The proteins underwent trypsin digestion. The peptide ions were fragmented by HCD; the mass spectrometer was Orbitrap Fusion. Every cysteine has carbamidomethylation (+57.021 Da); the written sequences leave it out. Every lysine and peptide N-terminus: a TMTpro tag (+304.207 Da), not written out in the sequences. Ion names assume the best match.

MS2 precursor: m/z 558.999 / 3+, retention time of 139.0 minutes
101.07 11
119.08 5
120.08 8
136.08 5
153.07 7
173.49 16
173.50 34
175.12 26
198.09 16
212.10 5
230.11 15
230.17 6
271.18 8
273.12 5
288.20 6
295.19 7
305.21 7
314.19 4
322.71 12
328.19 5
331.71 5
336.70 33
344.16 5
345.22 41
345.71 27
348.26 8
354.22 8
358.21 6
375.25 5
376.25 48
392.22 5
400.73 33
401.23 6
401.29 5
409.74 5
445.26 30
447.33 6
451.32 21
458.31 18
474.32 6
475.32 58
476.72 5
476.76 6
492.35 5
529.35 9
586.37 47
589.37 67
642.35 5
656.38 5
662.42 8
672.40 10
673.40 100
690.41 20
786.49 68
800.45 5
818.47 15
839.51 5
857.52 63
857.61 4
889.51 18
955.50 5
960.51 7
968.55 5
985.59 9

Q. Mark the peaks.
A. imm Q = 101.07 | y1 = 175.12 | internal TQ-H2O = 212.10 | internal TQ = 230.11 | y2-NH3 = 271.18 | internal SGAG = 273.12 | y2 = 288.20 | cleaved tag = 305.21 | internal NTQ = 344.16 | a1 = 348.26 | b1 = 376.25 | y3 = 401.29 | a2 = 447.33 | y4 = 458.31 | b2 = 475.32 | y5 = 529.35 | y6 = 586.37 | b3 = 589.37 | y7-NH3 = 656.38 | a4 = 662.42 | b4-H2O = 672.40 | y7 = 673.40 | b4 = 690.41 | y8 = 786.49 | b5-H2O = 800.45 | b5 = 818.47 | y9-H2O = 839.51 | y9 = 857.52 | b6 = 889.51 | y10-NH3 = 968.55 | y10 = 985.59

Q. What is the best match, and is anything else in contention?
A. AVNTQALSGAGILR (0.99)

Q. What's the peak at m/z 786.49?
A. m/z 786.49 = y8; the last 8 residues (LSGAGILR), charge 1+.

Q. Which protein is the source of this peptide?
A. Sorting nexin-2 (Snx2, Q9CWK8), residues 270 to 283.